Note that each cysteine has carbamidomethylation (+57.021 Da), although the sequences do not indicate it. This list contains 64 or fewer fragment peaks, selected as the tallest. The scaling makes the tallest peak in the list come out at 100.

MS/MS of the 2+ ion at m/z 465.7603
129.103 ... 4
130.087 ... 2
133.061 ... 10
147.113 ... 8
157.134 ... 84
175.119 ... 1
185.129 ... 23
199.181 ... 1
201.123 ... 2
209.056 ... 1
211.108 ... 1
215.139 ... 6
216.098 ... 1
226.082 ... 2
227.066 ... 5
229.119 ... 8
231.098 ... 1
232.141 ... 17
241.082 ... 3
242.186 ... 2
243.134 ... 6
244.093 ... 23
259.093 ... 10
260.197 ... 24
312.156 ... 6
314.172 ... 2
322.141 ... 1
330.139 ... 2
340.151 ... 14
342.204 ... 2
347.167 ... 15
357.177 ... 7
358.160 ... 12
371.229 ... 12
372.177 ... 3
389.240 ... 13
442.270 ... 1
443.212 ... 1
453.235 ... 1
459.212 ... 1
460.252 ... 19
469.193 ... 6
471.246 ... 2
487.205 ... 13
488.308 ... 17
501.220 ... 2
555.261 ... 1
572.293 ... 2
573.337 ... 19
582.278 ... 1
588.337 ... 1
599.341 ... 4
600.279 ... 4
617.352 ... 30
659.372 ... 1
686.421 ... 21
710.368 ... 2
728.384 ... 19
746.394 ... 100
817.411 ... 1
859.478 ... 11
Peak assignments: y1 +K 147.11; y2 +L 260.20; y3 +E 389.24; y4 +V 488.31; y5 +E 617.35; y6 +E 746.39; y7 +L 859.48; b2 +AL 185.13; b3 +E 314.17; b4 +E 443.21; y1-H2O 129.10; y1-NH3 130.09; y2-H2O 242.19; y3-H2O 371.23; y5-H2O 599.34; y6-H2O 728.38; a2 157.13; internal EV-CO 201.12; internal EV-H2O 211.11; internal LE-CO 215.14; internal EV 229.12; internal EE-CO 231.10; internal EE-H2O 241.08; internal LE 243.13; internal EE 259.09; internal EEV-H2O 340.15; internal VEL 342.20; internal EEV 358.16; internal LEE 372.18; internal LEEV 471.25; internal EEVE 487.21
Top hit: ALEEVELK
Confidence in the match: high
Alternative assignments: none
PTMs: none
Molecular formula: C41H71N9O15
Calculated monoisotopic mass: 929.5070 Da
Precursor error: -1.0 ppm
Intensity explained: 71%
Order taken from the database: none

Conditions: The study covers Spodoptera frugiperda and Trichoplusia ni. Sample details: strain: High Five; material: cells; extract: tryptic peptides, high pH reversed-phase prefractionated; method: MaxQuant Andromeda peak list, HCD FTMS. The protein sample was treated with trypsin for digestion. These are deconvoluted peaks, so an ion of higher charge, the precursor included, can appear at its 1+ m/z.